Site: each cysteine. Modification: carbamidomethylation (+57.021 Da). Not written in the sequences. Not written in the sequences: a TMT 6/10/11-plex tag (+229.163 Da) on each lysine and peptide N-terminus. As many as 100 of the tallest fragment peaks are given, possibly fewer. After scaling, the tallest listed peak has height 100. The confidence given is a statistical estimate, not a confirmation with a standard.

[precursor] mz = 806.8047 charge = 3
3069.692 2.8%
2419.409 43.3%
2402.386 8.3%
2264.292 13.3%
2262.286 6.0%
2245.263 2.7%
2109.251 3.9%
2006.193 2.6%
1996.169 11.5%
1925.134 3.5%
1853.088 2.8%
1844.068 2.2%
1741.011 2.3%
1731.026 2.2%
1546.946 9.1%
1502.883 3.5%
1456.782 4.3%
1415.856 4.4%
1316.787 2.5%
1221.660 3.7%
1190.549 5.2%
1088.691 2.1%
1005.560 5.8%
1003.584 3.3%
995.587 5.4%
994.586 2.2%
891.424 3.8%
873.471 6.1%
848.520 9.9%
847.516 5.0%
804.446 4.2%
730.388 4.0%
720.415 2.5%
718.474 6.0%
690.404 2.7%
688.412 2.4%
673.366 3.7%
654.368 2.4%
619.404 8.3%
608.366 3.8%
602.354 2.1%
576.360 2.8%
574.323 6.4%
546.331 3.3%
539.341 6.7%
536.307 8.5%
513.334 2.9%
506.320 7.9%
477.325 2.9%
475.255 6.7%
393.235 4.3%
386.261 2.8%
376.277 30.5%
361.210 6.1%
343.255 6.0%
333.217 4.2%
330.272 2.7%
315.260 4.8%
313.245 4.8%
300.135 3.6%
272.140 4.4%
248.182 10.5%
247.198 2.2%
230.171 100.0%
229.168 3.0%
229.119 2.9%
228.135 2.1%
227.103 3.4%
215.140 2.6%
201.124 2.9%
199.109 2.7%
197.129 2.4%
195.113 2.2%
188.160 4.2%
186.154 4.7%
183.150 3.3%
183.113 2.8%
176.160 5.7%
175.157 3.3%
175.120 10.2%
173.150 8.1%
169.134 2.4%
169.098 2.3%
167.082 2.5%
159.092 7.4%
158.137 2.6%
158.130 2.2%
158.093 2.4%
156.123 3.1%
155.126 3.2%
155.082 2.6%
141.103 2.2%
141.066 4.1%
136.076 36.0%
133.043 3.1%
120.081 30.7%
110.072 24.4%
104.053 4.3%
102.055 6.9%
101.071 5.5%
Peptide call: MNVLADALKSINNAEK
Est. probability: 90%
Mass error: +0.1 ppm
Matched intensity: 28%
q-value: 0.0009
Source protein: Small ribosomal subunit protein uS8 (RPS15A, P62244)
Protein positions: 4-19
Taxon: Homo sapiens
Order taken from the database: L4-D6, A7-I11, A14-E15
What each peak is:
230.171	cleaved tag
376.277	y1
102.055	immonium E
475.255	b2
574.323	b3
873.471	b6
361.210	b1
104.053	immonium M
804.446	y5
333.217	a1
673.366	y4-NH3
546.331	a3
576.360	y3
690.404	y4

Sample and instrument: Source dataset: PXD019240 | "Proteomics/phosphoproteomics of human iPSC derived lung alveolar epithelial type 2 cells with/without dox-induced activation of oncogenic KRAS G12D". The sample was taken from Homo sapiens. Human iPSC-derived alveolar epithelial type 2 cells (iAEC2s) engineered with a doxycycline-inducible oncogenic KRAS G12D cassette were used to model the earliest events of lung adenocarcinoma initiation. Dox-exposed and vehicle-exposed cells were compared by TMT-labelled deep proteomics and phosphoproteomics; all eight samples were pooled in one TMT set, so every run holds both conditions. Sample conditions: strain: iPSC line with NKX2-1 GFP and SFTPC tdTomato reporters; material: iPSC-derived alveolar epithelial type 2 cells; genotype: doxycycline-inducible KRAS G12D in AAVS1; extract: whole proteome; tmt mix: doxycycline vs vehicle. The peptides come from proteins digested with trypsin. These spectra were measured on Q Exactive HF-X. Where isotope peaks gave a fragment's charge, it was converted to its singly charged m/z.